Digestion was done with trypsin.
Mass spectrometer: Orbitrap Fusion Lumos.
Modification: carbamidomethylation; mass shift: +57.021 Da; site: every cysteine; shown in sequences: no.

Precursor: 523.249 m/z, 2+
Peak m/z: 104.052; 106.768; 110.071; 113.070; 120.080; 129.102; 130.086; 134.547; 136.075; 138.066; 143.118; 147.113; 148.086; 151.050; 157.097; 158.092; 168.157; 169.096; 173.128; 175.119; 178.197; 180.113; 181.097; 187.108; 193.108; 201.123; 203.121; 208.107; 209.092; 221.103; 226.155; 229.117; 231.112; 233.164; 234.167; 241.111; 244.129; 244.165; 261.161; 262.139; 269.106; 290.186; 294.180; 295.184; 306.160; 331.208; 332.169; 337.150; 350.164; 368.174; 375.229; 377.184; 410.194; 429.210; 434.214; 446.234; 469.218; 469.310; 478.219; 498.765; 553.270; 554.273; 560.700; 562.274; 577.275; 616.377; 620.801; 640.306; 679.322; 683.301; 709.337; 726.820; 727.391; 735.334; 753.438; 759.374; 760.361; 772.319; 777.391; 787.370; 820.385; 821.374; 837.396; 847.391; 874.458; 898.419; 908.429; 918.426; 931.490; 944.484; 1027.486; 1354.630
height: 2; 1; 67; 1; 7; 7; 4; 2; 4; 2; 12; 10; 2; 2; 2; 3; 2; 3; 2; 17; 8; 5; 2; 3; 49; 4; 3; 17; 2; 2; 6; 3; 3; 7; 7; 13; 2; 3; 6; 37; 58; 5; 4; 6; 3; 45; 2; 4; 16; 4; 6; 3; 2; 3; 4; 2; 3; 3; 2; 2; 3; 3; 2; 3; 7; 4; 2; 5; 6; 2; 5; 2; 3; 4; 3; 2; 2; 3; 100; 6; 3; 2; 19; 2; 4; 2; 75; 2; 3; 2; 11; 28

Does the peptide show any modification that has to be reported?
No, none.

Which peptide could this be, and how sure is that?
* HMVTMDGVR 99%

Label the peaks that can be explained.
M immonium at 104.05; H immonium at 110.07; GV-CO internal at 129.10; GV internal at 157.10; y1-NH3+ at 158.09; VT-CO internal at 173.13; y1+ at 175.12; VT internal at 201.12; a2+ at 241.11; b2+ at 269.11; y3+ at 331.21; b3-H2O+ at 350.16; b3+ at 368.17; y4-NH3+ at 429.21; y4+ at 446.23; b4+ at 469.22; y5+ at 577.28; y7-H2O+ at 759.37; y7-NH3+ at 760.36; y7+ at 777.39; y8+ at 908.43